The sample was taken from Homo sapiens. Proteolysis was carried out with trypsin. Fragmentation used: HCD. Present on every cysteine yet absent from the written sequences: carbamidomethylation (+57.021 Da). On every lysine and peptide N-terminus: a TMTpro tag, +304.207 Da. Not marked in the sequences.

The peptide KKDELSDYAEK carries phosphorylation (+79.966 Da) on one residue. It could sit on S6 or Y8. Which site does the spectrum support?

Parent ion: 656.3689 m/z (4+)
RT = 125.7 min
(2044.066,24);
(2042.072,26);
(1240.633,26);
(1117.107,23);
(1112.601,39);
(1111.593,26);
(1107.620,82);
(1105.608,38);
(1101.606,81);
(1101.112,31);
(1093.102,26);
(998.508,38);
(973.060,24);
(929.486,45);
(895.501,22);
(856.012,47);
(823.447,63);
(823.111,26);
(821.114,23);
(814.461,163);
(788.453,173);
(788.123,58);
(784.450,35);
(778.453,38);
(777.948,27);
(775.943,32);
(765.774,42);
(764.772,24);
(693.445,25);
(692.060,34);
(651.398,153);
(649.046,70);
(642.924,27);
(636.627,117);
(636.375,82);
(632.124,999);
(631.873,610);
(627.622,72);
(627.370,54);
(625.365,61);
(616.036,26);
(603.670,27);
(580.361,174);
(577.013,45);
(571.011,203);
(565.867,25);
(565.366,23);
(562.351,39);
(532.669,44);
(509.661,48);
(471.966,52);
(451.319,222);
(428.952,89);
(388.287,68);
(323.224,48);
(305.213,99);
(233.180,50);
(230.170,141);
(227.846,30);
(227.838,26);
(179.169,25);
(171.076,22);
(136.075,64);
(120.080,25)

Judged by b(7)+++ at 603.670, y(4) at 814.461 and y(5) at 929.486, the fit is to S6 and not to Y8. The location is S6: KKDELS(+79.97)DYAEK.

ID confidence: confident
Annotated peaks: 136.075 is Imm-Y, 305.213 is intact tag, 428.952 is b(3)+++, 451.319 is y(1), 471.966 is b(4)+++, 509.661 is b(5)+++, 562.351 is y(2)-H2O, 580.361 is y(2), 603.670 is b(7)+++, 631.873 is prec-H3PO4++++, 632.124 is prec-H3PO4++++ M+1, 642.924 is b(3)++, 651.398 is y(3), 814.461 is y(4), 856.012 is b(7)-H3PO4++, 929.486 is y(5), 973.060 is b(9)-H3PO4++, 998.508 is y(6)-H3PO4, 1111.593 is y(7)-H3PO4, 1240.633 is y(8)-H3PO4